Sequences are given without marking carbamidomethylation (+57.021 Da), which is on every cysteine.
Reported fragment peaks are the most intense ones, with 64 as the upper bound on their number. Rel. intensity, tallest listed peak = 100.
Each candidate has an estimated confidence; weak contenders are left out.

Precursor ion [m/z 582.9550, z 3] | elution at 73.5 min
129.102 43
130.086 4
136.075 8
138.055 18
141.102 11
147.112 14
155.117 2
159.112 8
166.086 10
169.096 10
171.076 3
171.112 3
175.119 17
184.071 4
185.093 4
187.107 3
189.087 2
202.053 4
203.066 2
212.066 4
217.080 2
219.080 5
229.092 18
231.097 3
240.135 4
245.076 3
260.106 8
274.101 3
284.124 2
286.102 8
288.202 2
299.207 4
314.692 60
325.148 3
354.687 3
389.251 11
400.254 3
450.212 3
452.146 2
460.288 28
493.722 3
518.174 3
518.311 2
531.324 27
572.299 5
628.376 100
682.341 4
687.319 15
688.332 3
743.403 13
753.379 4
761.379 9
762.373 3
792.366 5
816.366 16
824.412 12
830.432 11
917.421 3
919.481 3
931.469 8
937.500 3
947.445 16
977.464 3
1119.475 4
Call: KVATGDDETSDPAATIR, near certain, 99%
Formula: C71H119N21O30 | Calculated mass: 1745.8432 Da | Matched intensity: 61% | Order taken from the database: K1-A3, G5-D6
Annotation: b3-H2O++ = 141.102, internal PA = 169.096, internal TS-H2O = 171.076, internal VA = 171.112, y1+ = 175.119, internal TS = 189.087, internal SD = 203.066, internal DE-CO = 217.080, internal ET = 231.097, internal PAA = 240.135, internal DE = 245.076, internal TGD = 274.101, internal DPA = 284.124, y2+ = 288.202, b3+ = 299.207, y6++ = 314.692, y3+ = 389.251, b4+ = 400.254, b9-H2O++ = 450.212, y4+ = 460.288, b10-H2O++ = 493.722, y5+ = 531.324, b6+ = 572.299, y6+ = 628.376, b7+ = 687.319, y7+ = 743.403, b8+ = 816.366, y8+ = 830.432, b9+ = 917.421, y9+ = 931.469, b11+ = 1119.475

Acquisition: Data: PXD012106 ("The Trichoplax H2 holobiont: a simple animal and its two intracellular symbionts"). Origin (species): Trichoplax sp. H2. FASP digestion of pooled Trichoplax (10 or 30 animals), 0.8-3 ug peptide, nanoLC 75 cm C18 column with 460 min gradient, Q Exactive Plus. Recorded for this sample: material: whole animals. The digestion used trypsin. MS2 fragmentation method: HCD.